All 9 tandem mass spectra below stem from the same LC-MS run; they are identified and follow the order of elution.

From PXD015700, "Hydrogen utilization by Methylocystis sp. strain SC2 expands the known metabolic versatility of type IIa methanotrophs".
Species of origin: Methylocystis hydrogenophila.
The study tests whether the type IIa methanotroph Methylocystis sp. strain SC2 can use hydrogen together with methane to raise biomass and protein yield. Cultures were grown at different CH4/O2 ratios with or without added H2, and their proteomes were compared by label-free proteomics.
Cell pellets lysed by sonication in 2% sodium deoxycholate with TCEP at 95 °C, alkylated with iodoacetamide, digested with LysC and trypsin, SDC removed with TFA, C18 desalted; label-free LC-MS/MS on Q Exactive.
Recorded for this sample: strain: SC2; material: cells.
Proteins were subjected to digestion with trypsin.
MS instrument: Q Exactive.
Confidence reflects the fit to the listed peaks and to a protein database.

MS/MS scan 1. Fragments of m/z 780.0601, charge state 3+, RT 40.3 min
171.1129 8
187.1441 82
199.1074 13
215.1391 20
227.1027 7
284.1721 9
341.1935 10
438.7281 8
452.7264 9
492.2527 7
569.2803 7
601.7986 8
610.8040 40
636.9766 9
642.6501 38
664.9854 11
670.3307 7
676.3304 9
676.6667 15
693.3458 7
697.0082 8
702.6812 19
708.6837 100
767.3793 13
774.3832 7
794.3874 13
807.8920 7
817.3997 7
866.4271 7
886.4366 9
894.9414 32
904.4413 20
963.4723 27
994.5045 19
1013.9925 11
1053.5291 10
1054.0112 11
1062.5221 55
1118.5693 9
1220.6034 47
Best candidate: TLPTHGVQFHPESITSQHGHK
Confidence: firm, 99%
Explained peaks:
171.1129	int. PT-CO
187.1441	a2
199.1074	int. PT
215.1391	b2
227.1027	int. PE
284.1721	y2
341.1935	y3
492.2527	int. PTHGV
601.7986	y11-H2O 2+
610.8040	y11 2+
670.3307	y12-H2O 2+
676.3304	y18 3+
676.6667	y18 3+ iso1
693.3458	y6
708.6837	y19 3+
774.3832	precursor-NH3 3+
794.3874	y7
807.8920	y14-H2O 2+
866.4271	y15 2+
886.4366	y16-NH3 2+
894.9414	y16 2+
963.4723	y17 2+
994.5045	y9
1013.9925	y18 2+
1054.0112	y19-NH3 2+
1062.5221	y19 2+
1118.5693	b10
1220.6034	y11

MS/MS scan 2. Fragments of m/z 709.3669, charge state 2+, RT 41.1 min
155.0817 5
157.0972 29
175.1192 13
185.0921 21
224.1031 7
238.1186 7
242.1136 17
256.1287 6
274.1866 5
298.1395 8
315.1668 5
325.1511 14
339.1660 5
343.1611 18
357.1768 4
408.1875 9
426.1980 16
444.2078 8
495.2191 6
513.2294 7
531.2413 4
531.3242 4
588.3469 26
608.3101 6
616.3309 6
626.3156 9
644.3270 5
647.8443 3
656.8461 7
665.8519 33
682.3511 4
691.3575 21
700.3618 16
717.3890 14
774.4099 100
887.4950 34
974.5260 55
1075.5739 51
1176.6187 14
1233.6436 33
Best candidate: SPGTTSLGEGSAVVR
Confidence: firm, 99%
Explained peaks:
155.0817	int. PG
157.0972	a2
175.1192	y1
185.0921	b2
224.1031	b3-H2O
238.1186	int. PGT-H2O
242.1136	b3
256.1287	int. PGT
274.1866	y2
315.1668	a4
325.1511	b4-H2O
343.1611	b4
357.1768	int. PGTT
426.1980	b5-H2O
444.2078	b5
513.2294	b6-H2O
531.2413	b6
531.3242	y5
588.3469	y6
616.3309	a7
626.3156	b7-H2O
644.3270	b7
656.8461	y14-H2O 2+
665.8519	y14 2+
700.3618	precursor-H2O 2+
717.3890	y7
774.4099	y8
887.4950	y9
974.5260	y10
1075.5739	y11
1176.6187	y12
1233.6436	y13

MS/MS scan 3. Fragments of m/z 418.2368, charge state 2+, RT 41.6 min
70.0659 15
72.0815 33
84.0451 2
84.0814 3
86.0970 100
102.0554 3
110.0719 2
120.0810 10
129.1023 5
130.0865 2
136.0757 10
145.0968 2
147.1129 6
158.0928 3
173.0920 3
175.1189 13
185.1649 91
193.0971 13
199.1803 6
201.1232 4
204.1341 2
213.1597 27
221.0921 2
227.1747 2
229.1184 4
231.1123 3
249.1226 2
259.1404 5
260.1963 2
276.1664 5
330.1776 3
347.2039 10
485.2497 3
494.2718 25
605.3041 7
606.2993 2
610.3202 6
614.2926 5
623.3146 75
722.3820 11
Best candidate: LVEFATR
Confidence: firm, 99%
Explained peaks:
72.0815	immonium V
84.0451	immonium E-H2O
86.0970	immonium L/I
102.0554	immonium E
120.0810	immonium F
145.0968	int. AT-CO
158.0928	y1-NH3
173.0920	int. AT
175.1189	y1
185.1649	a2
201.1232	int. VE-CO
213.1597	b2
229.1184	int. VE
259.1404	y2-NH3
276.1664	y2
330.1776	y3-NH3
347.2039	y3
494.2718	y4
605.3041	y5-H2O
623.3146	y5
722.3820	y6

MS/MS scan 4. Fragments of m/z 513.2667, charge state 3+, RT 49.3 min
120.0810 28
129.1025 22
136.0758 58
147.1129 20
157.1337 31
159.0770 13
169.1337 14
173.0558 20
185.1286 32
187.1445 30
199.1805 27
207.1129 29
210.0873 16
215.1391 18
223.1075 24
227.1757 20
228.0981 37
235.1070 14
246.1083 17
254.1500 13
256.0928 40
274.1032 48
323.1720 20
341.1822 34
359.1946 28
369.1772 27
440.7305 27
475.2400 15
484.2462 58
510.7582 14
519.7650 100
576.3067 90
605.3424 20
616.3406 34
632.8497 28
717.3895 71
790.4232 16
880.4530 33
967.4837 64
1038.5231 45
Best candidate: DGTLLASYTTRPDK
Confidence: firm, 99%
Explained peaks:
129.1025	y1-H2O
136.0758	immonium Y
147.1129	y1
157.1337	int. LA-CO
159.0770	int. GT
173.0558	b2
185.1286	int. LA
187.1445	int. TL-CO
199.1805	int. LL-CO
215.1391	int. TL
227.1757	int. LL
246.1083	a3
256.0928	b3-H2O
274.1032	b3
341.1822	y3-H2O
359.1946	y3
369.1772	b4-H2O
440.7305	y7 2+
475.2400	y8-H2O 2+
484.2462	y8 2+
510.7582	y9-H2O 2+
519.7650	y9 2+
576.3067	y10 2+
616.3406	y5
632.8497	y11 2+
717.3895	y6
880.4530	y7
967.4837	y8
1038.5231	y9

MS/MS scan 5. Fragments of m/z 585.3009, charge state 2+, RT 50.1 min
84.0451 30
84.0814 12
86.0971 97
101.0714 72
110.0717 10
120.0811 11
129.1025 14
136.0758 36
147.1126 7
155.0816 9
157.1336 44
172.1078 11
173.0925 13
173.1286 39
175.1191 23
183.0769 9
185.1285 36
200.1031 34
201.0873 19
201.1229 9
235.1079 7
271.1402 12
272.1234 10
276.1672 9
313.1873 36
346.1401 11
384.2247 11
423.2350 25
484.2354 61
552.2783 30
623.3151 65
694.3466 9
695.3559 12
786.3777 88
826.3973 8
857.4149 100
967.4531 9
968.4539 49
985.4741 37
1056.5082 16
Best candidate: LAQAYAEFTR
Confidence: firm, 99%
Explained peaks:
84.0451	immonium E-H2O
86.0971	immonium L/I
101.0714	immonium Q
120.0811	immonium F
136.0758	immonium Y
157.1336	a2
172.1078	int. AQ-CO
173.0925	int. AE-CO
175.1191	y1
183.0769	int. AE-H2O
185.1285	b2
200.1031	int. AQ
201.0873	int. AE
235.1079	int. AY
271.1402	int. AQA
276.1672	y2
313.1873	b3
384.2247	b4
423.2350	y3
484.2354	y8-H2O 2+
552.2783	y4
623.3151	y5
786.3777	y6
857.4149	y7
968.4539	y8-NH3
985.4741	y8
1056.5082	y9

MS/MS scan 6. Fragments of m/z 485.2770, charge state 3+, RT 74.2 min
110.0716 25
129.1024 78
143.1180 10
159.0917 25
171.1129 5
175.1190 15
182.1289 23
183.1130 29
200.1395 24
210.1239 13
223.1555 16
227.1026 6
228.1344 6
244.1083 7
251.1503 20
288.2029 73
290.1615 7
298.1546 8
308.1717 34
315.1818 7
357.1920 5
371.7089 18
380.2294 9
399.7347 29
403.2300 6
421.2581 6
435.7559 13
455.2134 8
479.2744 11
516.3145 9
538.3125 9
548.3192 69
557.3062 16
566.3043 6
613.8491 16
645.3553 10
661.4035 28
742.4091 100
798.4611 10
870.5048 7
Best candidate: QVLGWKPEIDLR
Confidence: firm, 99%
Explained peaks:
143.1180	int. LG-CO
159.0917	immonium W
171.1129	int. LG
175.1190	y1
200.1395	a2
210.1239	b2-H2O
227.1026	int. PE
228.1344	b2
244.1083	int. GW
288.2029	y2
315.1818	int. WK
357.1920	int. LGW
371.7089	y6 2+
380.2294	b4-H2O
403.2300	y3
435.7559	y7 2+
455.2134	int. PEID
479.2744	precursor-H2O 3+
516.3145	y4
557.3062	y9 2+
566.3043	b5-H2O
613.8491	y10 2+
645.3553	y5
742.4091	y6
870.5048	y7

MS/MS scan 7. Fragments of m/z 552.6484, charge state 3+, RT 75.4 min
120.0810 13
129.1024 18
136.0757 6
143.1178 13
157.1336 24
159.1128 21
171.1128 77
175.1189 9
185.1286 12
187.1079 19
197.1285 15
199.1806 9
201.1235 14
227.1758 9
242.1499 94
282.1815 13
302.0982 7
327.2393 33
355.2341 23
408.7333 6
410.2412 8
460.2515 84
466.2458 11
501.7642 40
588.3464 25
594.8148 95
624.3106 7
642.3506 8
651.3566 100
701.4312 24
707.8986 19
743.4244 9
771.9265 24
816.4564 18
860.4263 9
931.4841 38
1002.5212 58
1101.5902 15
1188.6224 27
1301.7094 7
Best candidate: LGAILSVADDLKPTSR
Confidence: firm, 99%
Explained peaks:
143.1178	a2
157.1336	int. AI-CO
159.1128	int. SV-CO
171.1128	b2
175.1189	y1
185.1286	int. AI
187.1079	int. SV
199.1806	int. IL-CO
201.1235	int. LS
227.1758	int. IL
242.1499	b3
302.0982	int. ADD
327.2393	a4
355.2341	b4
408.7333	y7 2+
460.2515	y4
466.2458	y8 2+
501.7642	y9 2+
588.3464	y5
594.8148	y11 2+
642.3506	y12-H2O 2+
651.3566	y12 2+
701.4312	y6
707.8986	y13 2+
743.4244	y14 2+
771.9265	y15 2+
816.4564	y7
931.4841	y8
1002.5212	y9
1101.5902	y10
1188.6224	y11
1301.7094	y12

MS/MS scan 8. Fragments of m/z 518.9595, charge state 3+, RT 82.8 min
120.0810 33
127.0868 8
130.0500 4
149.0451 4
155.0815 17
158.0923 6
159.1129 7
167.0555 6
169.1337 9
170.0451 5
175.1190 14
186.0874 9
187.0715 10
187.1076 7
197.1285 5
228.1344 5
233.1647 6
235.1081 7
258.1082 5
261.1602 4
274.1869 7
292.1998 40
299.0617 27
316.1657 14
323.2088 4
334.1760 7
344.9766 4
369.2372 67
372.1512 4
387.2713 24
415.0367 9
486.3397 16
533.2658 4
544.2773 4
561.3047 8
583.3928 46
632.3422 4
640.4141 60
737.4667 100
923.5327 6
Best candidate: VSFLNAGEPGPVLVR
Confidence: firm, 99%
Explained peaks:
120.0810	immonium F
127.0868	int. PG-CO
155.0815	int. PG
158.0923	y1-NH3
159.1129	a2
169.1337	int. PV-CO
175.1190	y1
186.0874	int. NA
187.0715	int. GE
187.1076	b2
197.1285	int. PV
228.1344	int. LN
233.1647	int. FL-CO
235.1081	int. SF
258.1082	int. AGE
261.1602	int. FL
274.1869	y2
292.1998	y5 2+
316.1657	b3-H2O
334.1760	b3
369.2372	y7 2+
372.1512	int. NAGE
387.2713	y3
486.3397	y4
544.2773	b5-NH3
561.3047	b5
583.3928	y5
632.3422	b6
640.4141	y6
737.4667	y7
923.5327	y9

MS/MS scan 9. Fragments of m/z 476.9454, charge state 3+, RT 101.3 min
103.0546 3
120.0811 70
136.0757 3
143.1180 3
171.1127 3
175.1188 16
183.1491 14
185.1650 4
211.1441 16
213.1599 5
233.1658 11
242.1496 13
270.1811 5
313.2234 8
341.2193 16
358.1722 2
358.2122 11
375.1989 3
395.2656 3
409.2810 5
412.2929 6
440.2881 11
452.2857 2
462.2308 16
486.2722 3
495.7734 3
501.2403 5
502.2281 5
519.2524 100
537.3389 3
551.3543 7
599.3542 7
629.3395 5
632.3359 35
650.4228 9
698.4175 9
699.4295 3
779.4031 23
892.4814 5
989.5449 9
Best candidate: AGLVVPLFIGSAER
Confidence: firm, 99%
Explained peaks:
120.0811	immonium F
143.1180	int. GL-CO
171.1127	int. GL
175.1188	y1
183.1491	int. PL-CO
185.1650	int. LV-CO
211.1441	int. PL
213.1599	int. LV
242.1496	b3
270.1811	int. GLV
313.2234	a4
341.2193	b4
358.1722	y3-NH3
358.2122	int. PLF
375.1989	y3
409.2810	int. LVVP
412.2929	a5
440.2881	b5
462.2308	y4
486.2722	y9-H2O 2+
501.2403	y5-H2O
502.2281	y5-NH3
519.2524	y5
537.3389	b6
632.3359	y6
650.4228	b7
779.4031	y7
892.4814	y8
989.5449	y9